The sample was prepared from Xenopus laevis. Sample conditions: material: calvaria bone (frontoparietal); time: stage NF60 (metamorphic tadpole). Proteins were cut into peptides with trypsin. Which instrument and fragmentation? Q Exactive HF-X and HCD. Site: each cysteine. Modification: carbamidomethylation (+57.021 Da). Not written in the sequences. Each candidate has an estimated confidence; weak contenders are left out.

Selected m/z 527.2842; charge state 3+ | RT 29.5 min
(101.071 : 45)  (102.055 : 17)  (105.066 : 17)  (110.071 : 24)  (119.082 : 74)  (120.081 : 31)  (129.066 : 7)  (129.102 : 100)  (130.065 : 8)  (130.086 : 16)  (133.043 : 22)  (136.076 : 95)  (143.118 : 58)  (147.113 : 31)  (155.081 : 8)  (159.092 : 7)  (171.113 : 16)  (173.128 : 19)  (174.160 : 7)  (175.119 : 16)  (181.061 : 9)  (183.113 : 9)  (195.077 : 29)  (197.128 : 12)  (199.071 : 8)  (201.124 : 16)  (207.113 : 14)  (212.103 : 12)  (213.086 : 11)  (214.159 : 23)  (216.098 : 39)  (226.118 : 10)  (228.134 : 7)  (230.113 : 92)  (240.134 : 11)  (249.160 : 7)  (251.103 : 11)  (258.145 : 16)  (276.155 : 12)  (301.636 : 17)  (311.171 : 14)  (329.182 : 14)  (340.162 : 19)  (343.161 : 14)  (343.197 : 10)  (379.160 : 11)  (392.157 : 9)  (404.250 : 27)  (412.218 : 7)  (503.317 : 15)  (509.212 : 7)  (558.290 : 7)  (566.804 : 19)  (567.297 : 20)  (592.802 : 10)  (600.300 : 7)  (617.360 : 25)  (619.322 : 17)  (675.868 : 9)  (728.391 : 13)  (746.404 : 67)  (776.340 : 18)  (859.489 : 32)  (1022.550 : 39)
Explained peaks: [(147.113, "y1 +K"), (276.155, "y2 +E"), (404.250, "y3 +K"), (503.317, "y4 +V"), (617.360, "y5 +N"), (746.404, "y6 +E"), (859.489, "y7 +I"), (1022.550, "y8 +Y"), (619.322, "y10²⁺ +SQ"), (675.868, "y11²⁺ +L"), (230.113, "b2 +TQ"), (343.197, "b3 +L"), (558.290, "b5 +SQ"), (129.102, "y1-H2O"), (130.086, "y1-NH3"), (258.145, "y2-H2O"), (728.391, "y6-H2O"), (566.804, "y9-H2O²⁺"), (567.297, "y9-NH3²⁺"), (212.103, "b2-H2O"), (213.086, "b2-NH3"), (412.218, "b4-H2O"), (173.128, "internal LS-CO"), (183.113, "internal LS-H2O"), (201.124, "internal LS"), (216.098, "internal SQ"), (311.171, "internal QLS-H2O"), (329.182, "internal QLS"), (343.161, "internal ENV"), (379.160, "internal SQY"), (101.071, "immonium Q"), (102.055, "immonium E"), (136.076, "immonium Y")]
Match: TQLSQYIENVKEK, 0.99
Elemental formula: C69H114N18O24
Calculated mass: 1578.8253 Da
Precursor error: +3.4 ppm
Source protein: Apolipoprotein A-I precursor (apoa1.S, Q7SZA1)
Protein's organism: Xenopus laevis
Observed mass: 1578.831 Da
Residues whose order the peaks leave open: T1-Q2, S4-Q5